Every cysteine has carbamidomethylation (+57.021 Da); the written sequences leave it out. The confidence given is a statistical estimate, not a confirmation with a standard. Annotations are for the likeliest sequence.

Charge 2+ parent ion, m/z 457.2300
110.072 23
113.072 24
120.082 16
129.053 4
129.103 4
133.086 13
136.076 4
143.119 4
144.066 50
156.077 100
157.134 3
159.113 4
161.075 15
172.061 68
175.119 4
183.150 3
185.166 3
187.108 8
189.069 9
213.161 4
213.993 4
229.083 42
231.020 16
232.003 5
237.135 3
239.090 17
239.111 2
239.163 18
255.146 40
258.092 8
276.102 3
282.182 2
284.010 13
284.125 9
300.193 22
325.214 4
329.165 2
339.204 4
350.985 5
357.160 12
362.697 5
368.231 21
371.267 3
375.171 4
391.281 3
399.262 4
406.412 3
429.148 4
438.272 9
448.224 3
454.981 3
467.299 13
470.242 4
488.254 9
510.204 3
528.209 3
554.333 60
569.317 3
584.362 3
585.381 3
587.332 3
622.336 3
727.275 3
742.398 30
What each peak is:
156.077,y1 +H
255.146,y2 +V
368.231,y3 +L
467.299,y4 +V
554.333,y5 +S
742.398,y7 +GM
172.061,b1 +(+42.01)-E
229.083,b2 +G
237.135,y2-H2O
362.697,y7-H2O 2+
429.148,b4-H2O
528.209,b5-H2O
144.066,a1
448.224,precursor-H2O 2+
159.113,internal SV-CO
161.075,internal GM-CO
185.166,internal VL-CO
187.108,internal SV
189.069,internal GM
213.161,internal VL
258.092,internal GMS-H2O
276.102,internal GMS
282.182,internal SVL-H2O
300.193,internal SVL
375.171,internal GMSV
399.262,internal SVLV
110.072,immonium H
Peptide matches: {"(+42.01)-EGMSVLVH": "very high, 99%"}
Modifications: acetylation on the N-terminus; Theoretical neutral mass: 912.4375 Da; Bonds covered: 7 of 7; Protein: Synaptic vesicle membrane protein VAT-1 homolog-like (VAT1L, Q9HCJ6); Species: Homo sapiens; Neutral mass: 912.445 Da; Residues whose order the peaks leave open: none

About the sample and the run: The sample material stems from Homo sapiens. Fragmentation | HCD.